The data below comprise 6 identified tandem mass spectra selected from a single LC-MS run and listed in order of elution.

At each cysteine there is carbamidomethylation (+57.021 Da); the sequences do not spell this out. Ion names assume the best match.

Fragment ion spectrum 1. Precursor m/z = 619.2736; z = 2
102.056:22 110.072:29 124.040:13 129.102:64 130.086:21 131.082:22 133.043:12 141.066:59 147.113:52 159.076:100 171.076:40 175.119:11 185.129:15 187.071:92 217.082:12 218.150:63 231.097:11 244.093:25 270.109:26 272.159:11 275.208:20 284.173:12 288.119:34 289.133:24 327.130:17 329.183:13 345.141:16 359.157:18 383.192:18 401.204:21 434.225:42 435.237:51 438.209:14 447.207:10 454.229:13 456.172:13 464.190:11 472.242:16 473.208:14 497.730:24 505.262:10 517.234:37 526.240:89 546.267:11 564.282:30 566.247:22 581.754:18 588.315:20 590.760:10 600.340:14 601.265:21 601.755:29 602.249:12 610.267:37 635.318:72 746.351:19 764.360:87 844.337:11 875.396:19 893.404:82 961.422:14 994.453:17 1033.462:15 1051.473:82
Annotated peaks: 147.113 [y1 +K], 275.208 [y2 +K], 435.237 [y3 +C], 564.282 [y4 +E], 635.318 [y5 +A], 764.360 [y6 +E], 893.404 [y7 +E], 447.207 [y7^2], 994.453 [y8 +T], 497.730 [y8^2], 1051.473 [y9 +G], 526.240 [y9^2], 590.760 [y10^2 +E], 187.071 [b2 +GE], 244.093 [b3 +G], 345.141 [b4 +T], 129.102 [y1-H2O], 130.086 [y1-NH3], 546.267 [y4-H2O], 746.351 [y6-H2O], 875.396 [y7-H2O], 1033.462 [y9-H2O], 517.234 [y9-H2O^2], 581.754 [y10-H2O^2], 327.130 [b4-H2O], 456.172 [b5-H2O], 159.076 [a2], 610.267 [parent-H2O^2], 231.097 [int(TE)], 270.109 [int(EGT-H2O)], 288.119 [int(EGT)], 289.133 [int(CK)], 102.056 [immonium E], 133.043 [immonium C(cam)]
Leading candidate: GEGTEEAECKK
Estimated probability: 99%
Precursor mass error: +2.8 ppm | Source protein: A-kinase anchor protein 12 (AKAP12, Q02952) | Protein positions: 1306-1316 | Species: Homo sapiens | Order not shown by the fragments: none

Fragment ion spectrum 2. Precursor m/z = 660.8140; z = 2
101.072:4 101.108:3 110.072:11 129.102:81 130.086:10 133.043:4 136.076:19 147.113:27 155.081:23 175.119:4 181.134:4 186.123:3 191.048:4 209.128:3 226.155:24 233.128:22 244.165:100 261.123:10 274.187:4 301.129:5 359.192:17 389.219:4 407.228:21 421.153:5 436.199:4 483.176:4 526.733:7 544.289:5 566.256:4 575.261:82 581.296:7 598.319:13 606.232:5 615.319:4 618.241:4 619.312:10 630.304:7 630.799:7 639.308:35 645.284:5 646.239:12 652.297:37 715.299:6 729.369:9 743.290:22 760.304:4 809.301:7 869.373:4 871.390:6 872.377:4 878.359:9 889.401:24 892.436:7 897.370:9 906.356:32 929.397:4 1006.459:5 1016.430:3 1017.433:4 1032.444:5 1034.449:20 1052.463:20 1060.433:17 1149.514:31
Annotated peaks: 147.113 [y1 +K], 244.165 [y2 +P], 407.228 [y3 +Y], 544.289 [y4 +H], 615.319 [y5 +A], 729.369 [y6 +N], 889.401 [y7 +C], 1052.463 [y8 +Y], 526.733 [y8^2], 1149.514 [y9 +P], 575.261 [y9^2], 129.102 [y1-H2O], 130.086 [y1-NH3], 226.155 [y2-H2O], 389.219 [y3-H2O], 872.377 [y7-NH3], 760.304 [b6-NH3], 897.370 [b7-NH3], 1060.433 [b8-NH3], 652.297 [parent-NH3^2], 233.128 [int(PY-CO)], 261.123 [int(PY)], 301.129 [int(HY)], 421.153 [int(PYC)], 483.176 [int(CNAH)], 606.232 [int(PYCNA)], 743.290 [int(PYCNAH)], 101.108 [immonium K], 110.072 [immonium H], 133.043 [immonium C(cam)], 136.076 [immonium Y]
Leading candidate: (carb)-KPYCNAHYPK
Estimated probability: 98%
Precursor mass error: +4.1 ppm | Source protein: LIM and SH3 domain protein 1 (LASP1, Q14847) | Protein positions: 50-59 | Species: Homo sapiens | Order not shown by the fragments: none

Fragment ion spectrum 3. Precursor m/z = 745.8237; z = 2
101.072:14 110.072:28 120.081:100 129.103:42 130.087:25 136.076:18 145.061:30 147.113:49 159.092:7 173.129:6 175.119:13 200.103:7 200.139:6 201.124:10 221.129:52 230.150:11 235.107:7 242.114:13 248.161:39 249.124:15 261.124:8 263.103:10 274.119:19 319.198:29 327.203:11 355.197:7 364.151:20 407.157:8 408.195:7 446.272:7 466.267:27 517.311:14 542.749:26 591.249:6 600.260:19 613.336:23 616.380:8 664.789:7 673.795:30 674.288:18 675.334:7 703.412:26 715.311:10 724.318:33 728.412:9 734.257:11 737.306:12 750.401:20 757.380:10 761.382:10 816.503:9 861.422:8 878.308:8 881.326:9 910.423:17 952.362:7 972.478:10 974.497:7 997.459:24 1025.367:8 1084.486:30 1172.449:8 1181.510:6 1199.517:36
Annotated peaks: 147.113 [y1 +K], 248.161 [y2 +T], 319.198 [y3 +A], 466.267 [y4 +F], 613.336 [y5 +F], 750.401 [y6 +H], 910.423 [y7 +C], 997.459 [y8 +S], 1084.486 [y9 +S], 542.749 [y9^2], 1199.517 [y10 +D], 600.260 [y10^2], 673.795 [y11^2 +F], 145.061 [b1 +(carb)-T], 407.157 [b3 +FD], 878.308 [b7], 1172.449 [b9 +FF], 129.103 [y1-H2O], 130.087 [y1-NH3], 230.150 [y2-H2O], 1181.510 [y10-H2O], 664.789 [y11-H2O^2], 274.119 [b2-H2O], 737.306 [parent-NH3^2], 235.107 [int(FD-CO)], 263.103 [int(FD)], 110.072 [immonium H], 120.081 [immonium F]
Leading candidate: (carb)-TFDSSCHFFATK
Estimated probability: 99%
Precursor mass error: +2.2 ppm | Source protein: SPARC (SPARC, P09486) | Protein positions: 118-129 | Species: Homo sapiens | Order not shown by the fragments: none

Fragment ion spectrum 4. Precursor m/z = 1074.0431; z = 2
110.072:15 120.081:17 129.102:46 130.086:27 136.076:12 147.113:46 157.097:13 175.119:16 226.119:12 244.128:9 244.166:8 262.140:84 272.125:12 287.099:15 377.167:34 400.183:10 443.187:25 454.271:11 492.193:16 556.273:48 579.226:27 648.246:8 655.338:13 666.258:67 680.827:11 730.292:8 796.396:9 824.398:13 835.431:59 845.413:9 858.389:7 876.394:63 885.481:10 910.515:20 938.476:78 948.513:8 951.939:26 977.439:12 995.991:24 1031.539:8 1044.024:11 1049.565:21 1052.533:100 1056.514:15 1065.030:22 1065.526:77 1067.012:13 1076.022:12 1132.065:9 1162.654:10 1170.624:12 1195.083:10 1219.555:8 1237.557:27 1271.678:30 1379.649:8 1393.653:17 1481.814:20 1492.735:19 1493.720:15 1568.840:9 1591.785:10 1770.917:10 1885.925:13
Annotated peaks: 147.113 [y1 +K], 262.140 [y2 +D], 377.167 [y3 +D], 492.193 [y4 +D], 579.226 [y5 +S], 666.258 [y6 +S], 876.394 [y8 +PI], 977.439 [y9 +T], 1237.557 [y11 +PY], 1393.653 [y12 +R], 1492.735 [y13 +V], 1591.785 [y14 +V], 796.396 [y14^2], 938.476 [y17^2 +GNL], 995.991 [y18^2 +D], 157.097 [b1 +(carb)-I], 272.125 [b2 +D], 443.187 [b4 +GN], 556.273 [b5 +L], 655.338 [b6 +V], 910.515 [b8 +VR], 1170.624 [b10 +PY], 1271.678 [b11 +T], 1481.814 [b13 +PI], 1568.840 [b14 +S], 1770.917 [b16 +SD], 1885.925 [b17 +D], 130.086 [y1-NH3], 648.246 [y6-H2O], 858.389 [y8-H2O], 1219.555 [y11-H2O], 129.102 [a1], 244.128 [a2], 1065.030 [parent-H2O^2], 1065.526 [parent-NH3^2], 287.099 [int(DGN)], 400.183 [int(DGNL)], 136.076 [immonium Y]
Leading candidate: (carb)-IDGNLVVRPYTPISSDDDK
Estimated probability: 99%
Precursor mass error: +8.1 ppm | Source protein: NADH-cytochrome b5 reductase 3 (CYB5R3, P00387) | Protein positions: 85-103 | Species: Homo sapiens | Order not shown by the fragments: G3-N4, P9-Y10, P12-I13

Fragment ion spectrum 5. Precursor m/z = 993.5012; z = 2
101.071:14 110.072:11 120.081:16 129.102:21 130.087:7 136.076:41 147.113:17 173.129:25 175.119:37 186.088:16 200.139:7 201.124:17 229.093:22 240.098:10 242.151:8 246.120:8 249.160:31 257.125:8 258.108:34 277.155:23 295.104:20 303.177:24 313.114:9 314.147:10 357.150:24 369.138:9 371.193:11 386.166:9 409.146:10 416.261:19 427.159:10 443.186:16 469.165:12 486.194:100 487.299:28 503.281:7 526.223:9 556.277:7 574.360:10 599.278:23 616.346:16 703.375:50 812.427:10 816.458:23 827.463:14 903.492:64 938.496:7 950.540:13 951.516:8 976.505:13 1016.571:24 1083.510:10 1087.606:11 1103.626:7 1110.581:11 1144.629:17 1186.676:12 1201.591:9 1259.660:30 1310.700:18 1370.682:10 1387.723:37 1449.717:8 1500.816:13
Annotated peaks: 175.119 [y1 +R], 303.177 [y2 +Q], 416.261 [y3 +L], 487.299 [y4 +A], 616.346 [y5 +E], 703.375 [y6 +S], 816.458 [y7 +L], 903.492 [y8 +S], 1016.571 [y9 +L], 1144.629 [y10 +Q], 1259.660 [y11 +D], 1387.723 [y12 +Q], 1500.816 [y13 +I], 229.093 [b2 +(carb)-GQ], 357.150 [b3 +Q], 486.194 [b4 +E], 599.278 [b5 +I], 1083.510 [b9], 1370.682 [y12-NH3], 469.165 [b4-NH3], 173.129 [int(LS-CO)], 201.124 [int(LS)], 240.098 [int(QE-H2O)], 242.151 [int(IQ)], 257.125 [int(QQ)], 258.108 [int(QE)], 371.193 [int(QEI)], 386.166 [int(QQE)], 101.071 [immonium Q]
Leading candidate: (carb)-GQQEIQDQLSLSEALQR
Estimated probability: 99%
Precursor mass error: +3.2 ppm | Source protein: Interferon-induced GTP-binding protein Mx1 (MX1, P20591) | Protein positions: 282-298 | Species: Homo sapiens | Order not shown by the fragments: G1-Q2

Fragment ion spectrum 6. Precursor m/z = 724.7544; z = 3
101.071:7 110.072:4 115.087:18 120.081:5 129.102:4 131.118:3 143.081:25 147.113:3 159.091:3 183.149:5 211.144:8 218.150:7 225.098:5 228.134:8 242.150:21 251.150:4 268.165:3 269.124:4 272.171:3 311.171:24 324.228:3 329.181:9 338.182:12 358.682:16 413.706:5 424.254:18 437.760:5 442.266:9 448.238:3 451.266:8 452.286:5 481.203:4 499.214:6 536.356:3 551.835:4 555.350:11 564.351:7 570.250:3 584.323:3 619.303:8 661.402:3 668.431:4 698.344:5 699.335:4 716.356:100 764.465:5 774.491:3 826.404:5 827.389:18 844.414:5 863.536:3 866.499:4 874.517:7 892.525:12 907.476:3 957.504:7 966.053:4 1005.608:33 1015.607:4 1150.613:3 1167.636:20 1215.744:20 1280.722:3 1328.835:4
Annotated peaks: 147.113 [y1 +K], 218.150 [y2 +A], 448.238 [y4 +TE], 619.303 [y6 +GN], 716.356 [y7 +P], 358.682 [y7^2], 844.414 [y8 +Q], 957.504 [y9 +L], 1167.636 [y11 +PL], 584.323 [y11^2], 1280.722 [y12 +L], 966.053 [y18^2], 143.081 [b1 +(carb)-V], 242.150 [b2 +V], 329.181 [b3 +S], 442.266 [b4 +L], 555.350 [b5 +L], 668.431 [b6 +L], 892.525 [b8 +SH], 1005.608 [b9 +L], 551.835 [b10^2 +P], 1215.744 [b11 +L], 1328.835 [b12 +L], 129.102 [y1-H2O], 698.344 [y7-H2O], 699.335 [y7-NH3], 826.404 [y8-H2O], 827.389 [y8-NH3], 413.706 [y8-H2O^2], 1150.613 [y11-NH3], 311.171 [b3-H2O], 424.254 [b4-H2O], 874.517 [b8-H2O], 437.760 [b8-H2O^2], 115.087 [a1], 183.149 [int(LP-CO)], 211.144 [int(LP)], 225.098 [int(SH)], 251.150 [int(HL)], 269.124 [int(PGN)], 324.228 [int(LPL)], 338.182 [int(LSH)], 451.266 [int(LLSH)], 452.286 [int(PLLQ)], 499.214 [int(PGNTE)], 570.250 [int(PGNTEA)], 101.071 [immonium Q], 110.072 [immonium H]
Leading candidate: (carb)-VVSLLLSHLPLLQPGNTEAK
Estimated probability: 99%
Precursor mass error: +4.6 ppm | Source protein: Protein Smaug homolog 2 (SAMD4B, Q5PRF9) | Protein positions: 79-98 | Species: Homo sapiens | Order not shown by the fragments: S7-H8, G15-N16, T17-E18

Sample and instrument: The origin of the sample is Homo sapiens. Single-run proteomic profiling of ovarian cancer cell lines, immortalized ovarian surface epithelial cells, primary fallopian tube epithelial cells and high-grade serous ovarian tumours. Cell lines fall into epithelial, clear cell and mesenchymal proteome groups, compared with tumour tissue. Conditions of this sample: material: cell line; strain: KURAMOCHI. Digestion enzyme: trypsin. Ion dissociation was performed by HCD.